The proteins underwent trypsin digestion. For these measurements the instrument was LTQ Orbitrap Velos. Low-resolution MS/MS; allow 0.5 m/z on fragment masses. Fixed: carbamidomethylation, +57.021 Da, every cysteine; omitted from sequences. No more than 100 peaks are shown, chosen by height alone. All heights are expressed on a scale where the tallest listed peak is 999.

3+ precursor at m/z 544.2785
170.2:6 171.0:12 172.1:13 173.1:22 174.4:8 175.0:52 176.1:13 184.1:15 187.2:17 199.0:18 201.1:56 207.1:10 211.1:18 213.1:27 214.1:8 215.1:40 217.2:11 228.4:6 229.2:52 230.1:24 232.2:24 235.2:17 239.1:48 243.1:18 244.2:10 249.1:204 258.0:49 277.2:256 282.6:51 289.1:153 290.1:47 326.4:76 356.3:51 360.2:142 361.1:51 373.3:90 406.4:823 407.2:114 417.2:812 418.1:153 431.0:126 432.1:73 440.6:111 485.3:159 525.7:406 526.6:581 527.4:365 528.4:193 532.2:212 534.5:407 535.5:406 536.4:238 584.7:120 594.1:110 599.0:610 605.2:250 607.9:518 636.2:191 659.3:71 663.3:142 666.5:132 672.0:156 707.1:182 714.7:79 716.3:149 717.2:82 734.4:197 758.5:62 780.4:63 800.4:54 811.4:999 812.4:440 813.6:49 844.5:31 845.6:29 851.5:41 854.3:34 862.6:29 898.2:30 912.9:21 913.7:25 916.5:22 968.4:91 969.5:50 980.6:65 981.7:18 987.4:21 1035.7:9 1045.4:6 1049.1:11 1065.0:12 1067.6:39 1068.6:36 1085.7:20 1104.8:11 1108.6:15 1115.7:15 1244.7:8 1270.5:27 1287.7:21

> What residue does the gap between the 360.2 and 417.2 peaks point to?
Taking the difference yields 57.0, in agreement with glycine (G), residue mass 57.0.

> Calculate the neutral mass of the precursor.
In daltons, 1629.814, from (m/z − 1.00728) × 3.

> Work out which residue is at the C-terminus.
Residue: arginine (R).

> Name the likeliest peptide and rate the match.
* SLIDHSVVESFGAGGR - 0.99

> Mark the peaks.
173.1 is a2, 175.0 is y1, 201.1 is b2, 232.2 is y2, 282.6 is y6²⁺, 289.1 is y3, 326.4 is y7²⁺, 360.2 is y4, 361.1 is y4+i, 417.2 is y5, 418.1 is y5+i, 440.6 is y9²⁺, 534.5 is b10²⁺, 599.0 is b11-H2O²⁺, 607.9 is b11²⁺, 636.2 is b12²⁺, 659.3 is y13²⁺, 663.3 is b13-H2O²⁺ or b13-NH3²⁺, 672.0 is b13²⁺, 716.3 is y14²⁺, 734.4 is b7-H2O, 780.4 is y8, 851.5 is b8, 980.6 is b9, 981.7 is b9+i, 1067.6 is b10